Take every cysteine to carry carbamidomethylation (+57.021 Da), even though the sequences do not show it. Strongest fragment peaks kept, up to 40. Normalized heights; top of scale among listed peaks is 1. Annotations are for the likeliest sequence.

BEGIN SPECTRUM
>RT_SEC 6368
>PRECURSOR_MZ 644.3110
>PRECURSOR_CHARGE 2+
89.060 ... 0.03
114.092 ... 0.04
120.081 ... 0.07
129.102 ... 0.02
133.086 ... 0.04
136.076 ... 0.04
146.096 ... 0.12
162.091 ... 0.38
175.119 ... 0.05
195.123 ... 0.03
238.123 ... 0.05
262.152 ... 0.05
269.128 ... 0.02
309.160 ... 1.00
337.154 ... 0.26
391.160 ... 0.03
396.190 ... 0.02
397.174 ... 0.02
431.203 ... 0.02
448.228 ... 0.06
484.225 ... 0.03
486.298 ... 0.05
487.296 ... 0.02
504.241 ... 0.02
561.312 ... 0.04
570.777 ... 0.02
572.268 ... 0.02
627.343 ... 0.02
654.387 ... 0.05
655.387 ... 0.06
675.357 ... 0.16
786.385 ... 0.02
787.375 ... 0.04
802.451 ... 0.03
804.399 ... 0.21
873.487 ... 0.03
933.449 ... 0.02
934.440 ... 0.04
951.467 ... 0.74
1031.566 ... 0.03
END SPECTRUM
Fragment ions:
120.08  F immonium
136.08  Y immonium
146.10  a1
175.12  y1
262.15  y2
309.16  a2
337.15  b2
391.16  int. FEN
431.20  y3-NH3
448.23  y3
484.23  b3
504.24  int. FENL
561.31  y4
675.36  y5
786.39  y6-H2O
787.38  y6-NH3
804.40  y6
933.45  y7-H2O
934.44  y7-NH3
951.47  y7
Shortlist: {"[Delta:H(2)C(2)]-FYFENLWSR": "50%"}

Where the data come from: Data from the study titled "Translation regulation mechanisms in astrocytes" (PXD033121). Material from Mus musculus was analysed. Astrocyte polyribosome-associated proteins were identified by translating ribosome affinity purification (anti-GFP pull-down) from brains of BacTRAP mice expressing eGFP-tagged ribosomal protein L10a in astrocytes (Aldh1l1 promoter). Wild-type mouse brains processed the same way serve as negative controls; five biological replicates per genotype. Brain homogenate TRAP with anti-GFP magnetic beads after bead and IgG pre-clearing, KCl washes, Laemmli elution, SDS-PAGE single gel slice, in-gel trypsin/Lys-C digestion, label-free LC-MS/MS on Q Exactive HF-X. Protein cleavage by trypsin. Fragmentation method: HCD.